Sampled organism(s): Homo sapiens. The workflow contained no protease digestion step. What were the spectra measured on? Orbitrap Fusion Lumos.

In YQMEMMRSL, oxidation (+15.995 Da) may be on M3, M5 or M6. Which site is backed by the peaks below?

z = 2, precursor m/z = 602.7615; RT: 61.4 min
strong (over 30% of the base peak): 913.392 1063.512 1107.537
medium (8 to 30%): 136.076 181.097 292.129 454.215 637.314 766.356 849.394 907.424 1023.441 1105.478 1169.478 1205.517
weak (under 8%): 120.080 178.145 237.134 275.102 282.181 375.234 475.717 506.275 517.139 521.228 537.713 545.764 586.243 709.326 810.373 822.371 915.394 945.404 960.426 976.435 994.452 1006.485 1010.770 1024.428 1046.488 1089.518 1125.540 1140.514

The modification sits at M3, so the peptide is YQM[Oxidation]EMMRSL. On the basis of y5 at 637.314 and y6 at 766.356, the site that fits is M3, not M5. Evidence: y4 at 506.275, y5 at 637.314 and y6 at 766.356. Fits M3. Does not fit M6.

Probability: 0.99
What each peak is: 375.234 (y3), 506.275 (y4), 637.314 (y5), 766.356 (y6), 913.392 (y7), 521.228 (y8++), 292.129 (b2), 849.394 (y7-CH4SO), 1023.441 (y8-H2O), 1024.428 (y8-NH3), 275.102 (b2-NH3), 136.076 (Imm-Y)